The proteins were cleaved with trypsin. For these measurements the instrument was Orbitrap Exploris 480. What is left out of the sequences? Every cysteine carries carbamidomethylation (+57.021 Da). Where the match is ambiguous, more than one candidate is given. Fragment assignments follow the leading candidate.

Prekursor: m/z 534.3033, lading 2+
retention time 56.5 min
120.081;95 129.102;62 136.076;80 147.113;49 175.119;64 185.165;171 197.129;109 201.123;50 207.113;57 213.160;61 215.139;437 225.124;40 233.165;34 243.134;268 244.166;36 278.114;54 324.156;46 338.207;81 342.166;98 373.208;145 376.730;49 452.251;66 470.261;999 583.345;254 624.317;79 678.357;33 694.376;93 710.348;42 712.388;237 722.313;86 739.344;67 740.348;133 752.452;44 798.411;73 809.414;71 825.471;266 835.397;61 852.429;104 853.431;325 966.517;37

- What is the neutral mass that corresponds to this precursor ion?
  First m/z − 1.00728, then × 2: 1066.592 Da.

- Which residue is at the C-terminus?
  Lysine, written K.

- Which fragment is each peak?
  y1 +K at 147.11 | y3 +PE at 373.21 | y4 +P at 470.26 | y5 +L at 583.35 | y6 +E at 712.39 | y7 +I at 825.47 | b2 +EI at 243.13 | y1-H2O at 129.10 | y4-H2O at 452.25 | y6-H2O at 694.38 | b2-H2O at 225.12 | b3-H2O at 338.21 | a2 at 215.14 | int PPE at 324.16

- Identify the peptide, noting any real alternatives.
    EIIELPPEK (0.99)

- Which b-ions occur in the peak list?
  b2.

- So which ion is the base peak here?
  m/z 470.261 = y4; the last 4 residues (PPEK), charge 1+.

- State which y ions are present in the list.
  y1, y3, y4, y5, y6 and y7.